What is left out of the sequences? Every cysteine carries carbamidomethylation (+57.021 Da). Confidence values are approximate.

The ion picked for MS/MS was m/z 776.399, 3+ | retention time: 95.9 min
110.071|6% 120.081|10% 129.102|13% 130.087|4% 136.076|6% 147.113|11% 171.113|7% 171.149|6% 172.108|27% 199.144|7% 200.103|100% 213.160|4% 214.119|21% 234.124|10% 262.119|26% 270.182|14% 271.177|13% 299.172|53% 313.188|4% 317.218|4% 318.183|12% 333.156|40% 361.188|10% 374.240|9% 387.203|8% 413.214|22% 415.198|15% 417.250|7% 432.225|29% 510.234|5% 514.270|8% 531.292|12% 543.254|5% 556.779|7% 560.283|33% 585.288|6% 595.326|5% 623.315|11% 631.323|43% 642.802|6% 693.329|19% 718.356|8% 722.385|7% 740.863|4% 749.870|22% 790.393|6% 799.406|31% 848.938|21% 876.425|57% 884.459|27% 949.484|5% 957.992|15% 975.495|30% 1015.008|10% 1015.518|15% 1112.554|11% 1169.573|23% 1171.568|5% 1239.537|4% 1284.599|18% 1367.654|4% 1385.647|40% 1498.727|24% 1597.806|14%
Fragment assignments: 147.113 y1 | 317.218 y3 | 374.240 y4 | 718.356 y7 | 876.425 y9 | 975.495 y10 | 1112.554 y11 | 556.779 y11++ | 1169.573 y12 | 585.288 y12++ | 1284.599 y13 | 642.802 y13++ | 1385.647 y14 | 693.329 y14++ | 1498.727 y15 | 749.870 y15++ | 1597.806 y16 | 799.406 y16++ | 884.459 y18++ | 957.992 y19++ | 1015.008 y20++ | 200.103 b2 | 299.172 b3 | 413.214 b4 | 560.283 b5 | 631.323 b6 | 848.938 b17++ | 129.102 y1-H2O | 130.087 y1-NH3 | 740.863 y15-H2O++ | 790.393 y16-H2O++ | 949.484 y19-NH3++ | 543.254 b5-NH3 | 172.108 a2 | 271.177 a3 | 171.113 int AV | 171.149 int VV-CO | 199.144 int VV | 213.160 int VI | 214.119 int VN | 234.124 int NF-CO | 262.119 int NF | 270.182 int AVV | 313.188 int VVN | 318.183 int FAV | 333.156 int NFA | 361.188 int VNF | 417.250 int FAVV | 432.225 int VNFA | 110.071 Imm-H | 120.081 Imm-F | 1015.518 y20++ isotope
Assignment: (+43.01)-GVVNFAVVITDGHVTGSPCGGIK
P(correct): 0.80
Lower-ranked matches: none
Precursor neutral mass: 2326.175 Da

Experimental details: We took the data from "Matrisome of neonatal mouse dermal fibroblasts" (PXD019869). Species of origin: Mus musculus. The sample: material: extracellular matrix deposited by neonatal dermal fibroblasts; genotype: wild type; extract: decellularized matrix, urea solubilized, deglycosylated, Lys-C/trypsin digest. The digest was prepared with trypsin. The instrument was LTQ Orbitrap Velos.